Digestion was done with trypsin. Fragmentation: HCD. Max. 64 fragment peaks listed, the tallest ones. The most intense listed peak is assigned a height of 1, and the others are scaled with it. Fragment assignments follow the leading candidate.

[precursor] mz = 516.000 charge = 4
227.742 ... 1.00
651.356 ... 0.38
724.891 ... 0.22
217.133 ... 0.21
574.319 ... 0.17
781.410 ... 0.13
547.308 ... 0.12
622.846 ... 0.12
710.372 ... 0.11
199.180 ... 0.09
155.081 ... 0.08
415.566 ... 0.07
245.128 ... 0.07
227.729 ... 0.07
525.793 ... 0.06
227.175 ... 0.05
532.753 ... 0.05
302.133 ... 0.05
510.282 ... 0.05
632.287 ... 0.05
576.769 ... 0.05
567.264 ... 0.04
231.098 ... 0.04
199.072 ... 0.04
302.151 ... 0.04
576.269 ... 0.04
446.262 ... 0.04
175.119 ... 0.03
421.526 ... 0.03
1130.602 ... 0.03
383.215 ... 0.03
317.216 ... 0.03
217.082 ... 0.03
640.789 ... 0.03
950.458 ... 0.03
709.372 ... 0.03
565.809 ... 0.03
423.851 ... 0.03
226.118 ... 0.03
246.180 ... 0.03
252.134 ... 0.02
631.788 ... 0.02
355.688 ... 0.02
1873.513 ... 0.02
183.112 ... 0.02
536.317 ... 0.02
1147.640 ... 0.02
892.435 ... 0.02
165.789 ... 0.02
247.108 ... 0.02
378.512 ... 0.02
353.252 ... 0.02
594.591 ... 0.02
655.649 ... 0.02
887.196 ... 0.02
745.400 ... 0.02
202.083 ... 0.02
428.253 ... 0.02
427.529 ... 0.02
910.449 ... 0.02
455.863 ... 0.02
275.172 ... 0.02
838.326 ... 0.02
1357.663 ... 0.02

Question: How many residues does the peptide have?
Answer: A total of 18 residues.

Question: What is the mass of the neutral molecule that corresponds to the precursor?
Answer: Neutral mass: 2059.971 Da; formula: (m/z − 1.00728) × 4.

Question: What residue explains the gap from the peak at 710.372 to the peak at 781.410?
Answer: A gap of 71.038 fits alanine (A), residue mass 71.037.

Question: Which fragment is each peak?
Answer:
246.180,y2
317.216,y3
446.262,y4
547.308,y5
710.372,y6
355.688,y6²⁺
781.410,y7
910.449,y8
227.175,b2
950.458,b8
532.753,b9²⁺
576.269,b10²⁺
640.789,b11²⁺
428.253,y4-H2O
892.435,y8-H2O
567.264,b10-H2O²⁺
631.788,b11-H2O²⁺
199.180,a2
302.133,TEA internal
576.769,b10²⁺+i

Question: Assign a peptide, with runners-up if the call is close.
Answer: LLEAHEEQNSEAYTEAVK
Confidence in the match: 0.99

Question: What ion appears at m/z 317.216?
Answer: m/z 317.216: y3, the last 3 residues (AVK), charge 1+.

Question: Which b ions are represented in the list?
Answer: b2, b8, b9, b10 and b11.

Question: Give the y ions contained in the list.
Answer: y2, y3, y4, y5, y6, y7 and y8.